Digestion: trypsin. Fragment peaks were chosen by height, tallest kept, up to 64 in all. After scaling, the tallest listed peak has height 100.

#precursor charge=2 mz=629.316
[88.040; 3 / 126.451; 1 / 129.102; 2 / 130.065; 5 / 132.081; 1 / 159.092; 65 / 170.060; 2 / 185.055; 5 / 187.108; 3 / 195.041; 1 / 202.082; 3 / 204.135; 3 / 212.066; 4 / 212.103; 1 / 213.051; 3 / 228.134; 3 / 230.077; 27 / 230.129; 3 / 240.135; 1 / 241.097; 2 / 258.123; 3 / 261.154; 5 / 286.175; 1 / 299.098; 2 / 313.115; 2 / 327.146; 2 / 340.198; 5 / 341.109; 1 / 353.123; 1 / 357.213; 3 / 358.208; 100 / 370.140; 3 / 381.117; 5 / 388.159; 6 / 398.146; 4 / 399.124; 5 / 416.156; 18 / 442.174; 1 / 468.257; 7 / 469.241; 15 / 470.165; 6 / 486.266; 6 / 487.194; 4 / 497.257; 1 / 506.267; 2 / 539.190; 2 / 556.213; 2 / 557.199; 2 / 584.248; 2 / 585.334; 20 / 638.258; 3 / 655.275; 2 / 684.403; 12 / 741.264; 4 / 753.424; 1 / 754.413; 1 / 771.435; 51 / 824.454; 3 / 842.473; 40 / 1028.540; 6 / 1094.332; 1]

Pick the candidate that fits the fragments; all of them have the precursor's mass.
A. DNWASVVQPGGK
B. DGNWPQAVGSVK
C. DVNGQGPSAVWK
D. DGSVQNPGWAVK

Choice A (DNWASVVQPGGK).

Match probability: 0.99
Annotated peaks: 358.208 [y4] | 159.092 [imm. W] | 771.435 [y8] | 842.473 [y9] | 230.077 [b2] | 585.334 [y6] | 416.156 [b3] | 469.241 [y5-17] | 684.403 [y7] | 486.266 [y5] | 388.159 [a3] | 470.165 [b4-17] | 340.198 [y4-18] | 261.154 [y3] | 487.194 [b4] | 398.146 [b3-18] | 212.066 [b2-18] | 213.051 [b2-17] | 824.454 [y9-18] | 228.134 [int(VQ)] | 204.135 [y2] | 202.082 [a2] | 187.108 [y2-17] | 357.213 [int(ASVV)] | 258.123 [int(WA)] | 230.129 [int(WA-28)] | 88.040 [a1] | 129.102 [y1-18] | 506.267 [y10-17(2+)] | 557.199 [b5-17] | 556.213 [b5-18] | 286.175 [int(SVV)] | 212.103 [int(PGG)] | 753.424 [y8-18] | 754.413 [y8-17]